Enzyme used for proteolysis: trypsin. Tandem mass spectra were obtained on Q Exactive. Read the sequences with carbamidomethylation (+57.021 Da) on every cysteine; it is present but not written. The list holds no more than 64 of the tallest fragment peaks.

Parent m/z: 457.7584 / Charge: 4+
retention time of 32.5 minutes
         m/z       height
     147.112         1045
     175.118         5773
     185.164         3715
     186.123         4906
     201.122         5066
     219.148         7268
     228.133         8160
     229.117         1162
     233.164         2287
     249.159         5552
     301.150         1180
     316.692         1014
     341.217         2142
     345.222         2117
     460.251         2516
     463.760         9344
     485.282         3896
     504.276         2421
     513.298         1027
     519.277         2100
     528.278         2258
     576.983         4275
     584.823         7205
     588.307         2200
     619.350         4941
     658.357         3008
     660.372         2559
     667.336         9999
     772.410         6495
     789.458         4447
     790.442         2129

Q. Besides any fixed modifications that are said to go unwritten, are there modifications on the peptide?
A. Yes. Modification(s): deamidation on Q8.

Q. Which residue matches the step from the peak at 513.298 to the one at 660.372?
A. The match is phenylalanine (F): gap 147.074, residue mass 147.068.

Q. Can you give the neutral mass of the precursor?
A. First m/z − 1.00728, then × 4: 1827.004 Da.

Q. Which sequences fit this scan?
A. VGKDLFIQ(deam)HGLTTNRK
ID confidence: 0.98

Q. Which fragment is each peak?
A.
ion	m/z
y1	147.112
y5	619.350
y7	789.458
y8++	463.760
y9++	528.278
y10++	584.823
y11++	658.357
y13++	772.410
y15+++	576.983
b5	513.298
b6	660.372
y9-H2O++	519.277
GKD internal	301.150
KDLF internal	504.276

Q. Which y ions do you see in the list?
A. y1, y5, y7, y8, y9, y10, y11, y13 and y15.

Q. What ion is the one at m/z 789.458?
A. At m/z 789.458 the ion is y7, which denotes the last 7 residues (GLTTNRK), charge 1+.

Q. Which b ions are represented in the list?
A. b5 and b6.

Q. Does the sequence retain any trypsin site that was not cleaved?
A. missed=2; after K3 and R15.